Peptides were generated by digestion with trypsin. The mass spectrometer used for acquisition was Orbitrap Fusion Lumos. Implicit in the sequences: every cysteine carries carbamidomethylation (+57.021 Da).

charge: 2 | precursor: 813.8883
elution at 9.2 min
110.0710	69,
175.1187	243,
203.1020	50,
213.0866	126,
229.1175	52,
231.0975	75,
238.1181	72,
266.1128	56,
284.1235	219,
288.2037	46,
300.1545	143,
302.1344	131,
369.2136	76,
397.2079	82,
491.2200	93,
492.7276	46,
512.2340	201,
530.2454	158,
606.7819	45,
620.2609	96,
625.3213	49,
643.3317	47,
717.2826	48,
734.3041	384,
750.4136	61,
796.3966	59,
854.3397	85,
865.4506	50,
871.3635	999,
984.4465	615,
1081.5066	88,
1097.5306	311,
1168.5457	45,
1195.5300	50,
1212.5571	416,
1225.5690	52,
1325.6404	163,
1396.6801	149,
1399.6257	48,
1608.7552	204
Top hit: ETALDILHNENSDR
Est. probability: 99%
Could also be: none
Error: -1.5 ppm; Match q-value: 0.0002; Neutral mass: 1625.762 Da; Residues whose order the peaks leave open: E1-T2, N11-D13
Ion assignments:
871.36  y(7)
984.45  y(8)
1212.56  y(10)
734.30  y(6)
1097.53  y(9)
175.12  y(1)
284.12  b(3)-18
512.23  b(5)-18
1325.64  y(11)
530.25  b(5)
1396.68  y(12)
300.15  internal ALD
302.13  b(3)
213.09  b(2)-18
620.26  y(5)
491.22  y(4)
854.34  y(7)-17
397.21  b(4)-18
231.10  b(2)
110.07  H immonium
229.12  internal LD
203.10  a(2)
1195.53  y(10)-17
625.32  b(6)-18
717.28  y(6)-17
643.33  b(6)
492.73  y(8)^2
606.78  y(10)^2